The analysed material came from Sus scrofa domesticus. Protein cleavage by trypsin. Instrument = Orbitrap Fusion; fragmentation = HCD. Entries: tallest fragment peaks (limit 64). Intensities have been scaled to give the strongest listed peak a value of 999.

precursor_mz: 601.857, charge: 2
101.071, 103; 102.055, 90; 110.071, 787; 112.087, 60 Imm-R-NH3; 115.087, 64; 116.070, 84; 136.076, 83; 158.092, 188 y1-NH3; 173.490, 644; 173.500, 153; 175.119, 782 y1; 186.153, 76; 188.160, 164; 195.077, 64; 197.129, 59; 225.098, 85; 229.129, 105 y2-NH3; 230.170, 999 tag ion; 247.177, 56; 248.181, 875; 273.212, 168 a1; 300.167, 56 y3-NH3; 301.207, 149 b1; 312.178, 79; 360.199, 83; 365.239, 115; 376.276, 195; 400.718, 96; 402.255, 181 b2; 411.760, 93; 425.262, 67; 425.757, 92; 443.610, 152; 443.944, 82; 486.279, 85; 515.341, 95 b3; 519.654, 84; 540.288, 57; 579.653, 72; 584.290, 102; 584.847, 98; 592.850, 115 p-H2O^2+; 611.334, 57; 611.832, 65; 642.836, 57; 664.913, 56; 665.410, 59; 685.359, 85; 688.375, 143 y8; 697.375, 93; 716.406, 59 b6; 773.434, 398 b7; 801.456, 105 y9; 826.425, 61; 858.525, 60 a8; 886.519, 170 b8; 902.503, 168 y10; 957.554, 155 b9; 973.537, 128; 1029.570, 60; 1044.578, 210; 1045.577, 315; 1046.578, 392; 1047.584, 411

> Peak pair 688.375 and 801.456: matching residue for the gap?
The spacing comes out at 113.081. That corresponds to leucine or isoleucine (L/I), residue mass 113.084.

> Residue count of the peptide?
It has 11 residues.

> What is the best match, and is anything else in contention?
(tmt)-ATISGGGLAAR - 0.99

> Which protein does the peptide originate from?
Carbonic anhydrase 4 (CA4, A0A8D1G474), residues 98 to 108; the same sequence is also encoded elsewhere (other genes: 1).

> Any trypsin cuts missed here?
None were missed.

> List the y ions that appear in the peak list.
y1, y8, y9 and y10.

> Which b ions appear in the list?
b1, b2, b3, b6, b7, b8 and b9.